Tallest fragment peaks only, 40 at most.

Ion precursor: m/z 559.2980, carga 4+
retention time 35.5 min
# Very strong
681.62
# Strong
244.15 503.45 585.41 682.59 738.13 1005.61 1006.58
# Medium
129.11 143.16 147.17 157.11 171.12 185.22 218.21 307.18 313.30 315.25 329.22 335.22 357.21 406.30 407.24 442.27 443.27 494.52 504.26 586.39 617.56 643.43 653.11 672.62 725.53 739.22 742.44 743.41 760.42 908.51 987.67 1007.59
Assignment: LASTNSSVLGADLPSSMKEKAK
Chance of being right: 90%
Molecular formula: C94H164N26O34S | Taxon: Homo sapiens | Measured neutral mass: 2233.163 Da
Annotation: 147.17: y1, 218.21: y2, 908.51: y8, 1005.61: y9, 503.45: y9++, 617.56: y11++, 653.11: y12++, 681.62: y13++, 738.13: y14++, 185.22: b2, 760.42: b8, 129.11: y1-H2O, 329.22: y3-NH3, 585.41: y5-H2O, 987.67: y9-H2O, 743.41: b8-NH3, 157.11: a2, 244.15: a3 or b5++, 1006.58: y9 13C

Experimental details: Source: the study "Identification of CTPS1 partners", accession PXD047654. Sample: Homo sapiens. Conditions of this sample: strain: HEK293T; material: cells; extract: GFP-Trap immunoprecipitate, on-bead tryptic digest. Digestion protease: trypsin. These are HCD spectra acquired on Orbitrap Fusion. Fragment masses are of low resolution, good to about 0.5 m/z.